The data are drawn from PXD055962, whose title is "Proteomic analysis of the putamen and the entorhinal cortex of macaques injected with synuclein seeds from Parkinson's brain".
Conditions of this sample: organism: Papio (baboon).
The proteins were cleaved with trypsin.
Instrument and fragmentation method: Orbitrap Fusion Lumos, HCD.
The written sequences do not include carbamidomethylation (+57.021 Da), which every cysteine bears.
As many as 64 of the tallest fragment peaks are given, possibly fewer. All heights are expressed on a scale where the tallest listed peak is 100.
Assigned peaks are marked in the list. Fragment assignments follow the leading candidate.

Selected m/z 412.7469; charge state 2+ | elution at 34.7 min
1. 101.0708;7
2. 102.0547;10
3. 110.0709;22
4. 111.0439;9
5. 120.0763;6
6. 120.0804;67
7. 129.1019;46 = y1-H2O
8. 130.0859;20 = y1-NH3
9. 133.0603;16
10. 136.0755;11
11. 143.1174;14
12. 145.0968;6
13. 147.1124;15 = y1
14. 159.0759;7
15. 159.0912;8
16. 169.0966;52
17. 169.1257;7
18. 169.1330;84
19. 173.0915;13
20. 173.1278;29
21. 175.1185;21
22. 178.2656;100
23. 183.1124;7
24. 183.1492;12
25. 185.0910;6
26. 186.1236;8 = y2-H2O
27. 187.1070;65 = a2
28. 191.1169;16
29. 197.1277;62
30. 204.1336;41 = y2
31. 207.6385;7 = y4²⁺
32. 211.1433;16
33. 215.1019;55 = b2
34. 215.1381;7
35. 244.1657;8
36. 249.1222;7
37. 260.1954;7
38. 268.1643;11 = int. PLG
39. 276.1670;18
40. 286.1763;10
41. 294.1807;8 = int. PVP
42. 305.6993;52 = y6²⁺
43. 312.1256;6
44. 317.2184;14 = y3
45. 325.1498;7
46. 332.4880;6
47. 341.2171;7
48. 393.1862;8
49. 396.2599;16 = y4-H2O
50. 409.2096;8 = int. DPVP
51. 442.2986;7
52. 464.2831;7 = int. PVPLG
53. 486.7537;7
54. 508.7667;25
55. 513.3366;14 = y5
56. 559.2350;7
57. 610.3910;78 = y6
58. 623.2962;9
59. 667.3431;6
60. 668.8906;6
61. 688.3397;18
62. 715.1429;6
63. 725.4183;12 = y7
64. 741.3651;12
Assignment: VDPVPLGK
Estimated confidence: 0.99
Calculated monoisotopic mass: 823.4804 Da
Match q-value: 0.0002
Source protein: G protein regulated inducer of neurite outgrowth 1 (GPRIN1, A0A096NAL5)
Position in protein: 589-596
Residues the ladder does not order: none